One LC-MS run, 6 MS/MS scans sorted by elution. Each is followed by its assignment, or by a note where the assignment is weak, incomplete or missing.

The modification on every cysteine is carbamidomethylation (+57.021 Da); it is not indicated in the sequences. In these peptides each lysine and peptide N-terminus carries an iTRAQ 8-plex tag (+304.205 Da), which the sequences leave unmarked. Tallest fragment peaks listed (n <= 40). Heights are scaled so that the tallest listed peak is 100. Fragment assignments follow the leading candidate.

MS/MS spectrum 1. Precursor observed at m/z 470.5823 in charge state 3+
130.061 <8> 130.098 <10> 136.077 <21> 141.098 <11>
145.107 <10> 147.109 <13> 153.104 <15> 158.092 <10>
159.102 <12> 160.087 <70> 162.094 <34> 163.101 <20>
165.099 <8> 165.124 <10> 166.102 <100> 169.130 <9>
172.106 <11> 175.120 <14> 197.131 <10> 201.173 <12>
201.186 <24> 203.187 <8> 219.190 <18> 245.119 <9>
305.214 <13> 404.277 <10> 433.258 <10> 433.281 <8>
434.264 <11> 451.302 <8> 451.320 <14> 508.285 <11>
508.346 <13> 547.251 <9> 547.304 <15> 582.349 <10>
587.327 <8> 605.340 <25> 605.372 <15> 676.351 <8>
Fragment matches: 605.34 (y5), 547.30 (b2), 175.12 (y1), 508.29 (y4), 158.09 (y1-NH3), 245.12 (y2-NH3), 587.33 (y5-H2O), 676.35 (b3)
Best match: QNEEPVFSR
ID confidence: 85%
Close rivals: something unlisted 15%
Matched intensity: 15%
Bond coverage: 5 of 8
Order not fixed by the main ion series: Q1-N2, V6-S8

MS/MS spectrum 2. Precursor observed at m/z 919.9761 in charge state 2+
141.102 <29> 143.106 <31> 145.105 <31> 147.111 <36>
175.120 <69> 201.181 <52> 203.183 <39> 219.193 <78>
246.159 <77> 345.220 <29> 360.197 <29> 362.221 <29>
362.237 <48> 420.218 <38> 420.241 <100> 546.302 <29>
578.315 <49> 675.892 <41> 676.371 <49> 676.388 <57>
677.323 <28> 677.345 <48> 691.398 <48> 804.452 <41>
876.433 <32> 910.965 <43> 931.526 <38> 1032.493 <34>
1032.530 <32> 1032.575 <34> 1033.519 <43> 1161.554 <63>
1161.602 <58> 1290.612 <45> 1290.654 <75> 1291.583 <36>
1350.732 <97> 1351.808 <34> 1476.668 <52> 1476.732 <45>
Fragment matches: no assignments
Best match: unidentified

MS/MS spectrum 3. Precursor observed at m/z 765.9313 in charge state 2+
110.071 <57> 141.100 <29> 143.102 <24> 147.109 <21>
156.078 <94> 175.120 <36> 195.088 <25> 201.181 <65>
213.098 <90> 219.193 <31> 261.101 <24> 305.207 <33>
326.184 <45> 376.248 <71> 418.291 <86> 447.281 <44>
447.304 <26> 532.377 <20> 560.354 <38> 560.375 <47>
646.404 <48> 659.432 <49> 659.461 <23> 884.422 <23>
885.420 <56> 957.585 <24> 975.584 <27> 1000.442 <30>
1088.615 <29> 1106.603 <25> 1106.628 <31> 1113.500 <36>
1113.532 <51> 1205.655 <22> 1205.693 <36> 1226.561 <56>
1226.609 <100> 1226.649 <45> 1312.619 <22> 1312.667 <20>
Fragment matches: no assignments
Best match: unknown

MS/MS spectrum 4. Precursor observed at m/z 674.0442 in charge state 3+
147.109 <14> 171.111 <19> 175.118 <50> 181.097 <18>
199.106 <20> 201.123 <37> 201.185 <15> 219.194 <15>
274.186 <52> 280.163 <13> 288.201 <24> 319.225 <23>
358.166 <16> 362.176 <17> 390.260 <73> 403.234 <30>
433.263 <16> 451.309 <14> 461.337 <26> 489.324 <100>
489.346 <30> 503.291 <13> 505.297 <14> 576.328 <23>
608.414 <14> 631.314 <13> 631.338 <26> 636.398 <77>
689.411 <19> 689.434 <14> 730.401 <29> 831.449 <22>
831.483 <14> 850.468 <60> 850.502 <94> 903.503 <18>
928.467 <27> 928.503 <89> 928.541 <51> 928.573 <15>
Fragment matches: no assignments
Best match: no reliable match

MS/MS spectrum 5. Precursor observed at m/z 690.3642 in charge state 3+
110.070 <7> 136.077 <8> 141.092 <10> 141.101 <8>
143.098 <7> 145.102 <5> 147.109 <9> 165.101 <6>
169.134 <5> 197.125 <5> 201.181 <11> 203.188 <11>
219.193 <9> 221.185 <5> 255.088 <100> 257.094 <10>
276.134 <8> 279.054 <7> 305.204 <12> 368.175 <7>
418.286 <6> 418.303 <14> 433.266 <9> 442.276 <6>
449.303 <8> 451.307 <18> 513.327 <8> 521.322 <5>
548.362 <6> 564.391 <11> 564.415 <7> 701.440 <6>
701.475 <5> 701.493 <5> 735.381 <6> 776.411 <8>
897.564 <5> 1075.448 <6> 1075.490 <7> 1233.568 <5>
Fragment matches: no assignments
Best match: unidentified

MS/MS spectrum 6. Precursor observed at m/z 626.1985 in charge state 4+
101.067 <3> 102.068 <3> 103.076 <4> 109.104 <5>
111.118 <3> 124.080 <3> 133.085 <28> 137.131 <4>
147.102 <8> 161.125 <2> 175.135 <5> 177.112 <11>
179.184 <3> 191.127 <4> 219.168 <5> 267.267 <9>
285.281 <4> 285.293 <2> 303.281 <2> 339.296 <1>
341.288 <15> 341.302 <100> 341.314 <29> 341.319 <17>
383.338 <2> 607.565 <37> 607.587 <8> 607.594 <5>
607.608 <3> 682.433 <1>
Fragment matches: no assignments
Best match: unassigned

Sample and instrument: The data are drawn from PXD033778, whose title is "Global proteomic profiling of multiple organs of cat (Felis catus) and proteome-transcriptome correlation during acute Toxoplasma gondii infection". Sample source (organism): Felis catus. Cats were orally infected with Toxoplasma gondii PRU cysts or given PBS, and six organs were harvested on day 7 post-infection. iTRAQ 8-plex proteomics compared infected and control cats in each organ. Sample details: time: 7 days post-infection. The proteins were cleaved with trypsin. Measured on TripleTOF 5600.